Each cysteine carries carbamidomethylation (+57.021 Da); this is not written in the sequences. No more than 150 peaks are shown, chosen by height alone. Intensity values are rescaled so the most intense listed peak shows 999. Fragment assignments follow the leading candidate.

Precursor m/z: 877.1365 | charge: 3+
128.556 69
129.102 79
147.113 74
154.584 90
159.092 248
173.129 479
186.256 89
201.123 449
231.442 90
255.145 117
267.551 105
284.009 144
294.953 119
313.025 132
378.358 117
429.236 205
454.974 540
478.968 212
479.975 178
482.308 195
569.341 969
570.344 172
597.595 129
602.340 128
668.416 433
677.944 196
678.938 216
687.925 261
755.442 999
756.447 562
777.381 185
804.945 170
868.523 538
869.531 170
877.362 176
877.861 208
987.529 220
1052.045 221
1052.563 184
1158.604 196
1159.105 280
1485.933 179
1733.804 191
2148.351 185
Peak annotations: {"482.31": "y_4", "569.34": "y_5 +S", "668.42": "y_6 +V", "755.44": "y_7 +S", "868.52": "y_8 +I", "804.95": "y_14²⁺", "1158.60": "y_20²⁺", "201.12": "b_2 +SL", "429.24": "b_4 +LD", "255.15": "y_2-NH3", "173.13": "a_2", "159.09": "immonium W", "570.34": "y_5 13C", "756.45": "y_7 13C", "869.53": "y_8 13C", "1159.11": "y_20²⁺ 13C"}
Peptide candidates:
* SLLDVESYNPLSKEWISVSPLPR 0.90
Error: +2.9 ppm | Protein match: Kelch repeat and BTB domain-containing protein 3 (KBTBD3, Q8NAB2) | Protein positions: 420-442 | Residues the ladder does not order: S1-L2, V5-N9, P10-W15, P20-R23

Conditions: The sample was obtained from Homo sapiens. Peptides were generated by digestion with trypsin. Note that fragmentation was by HCD.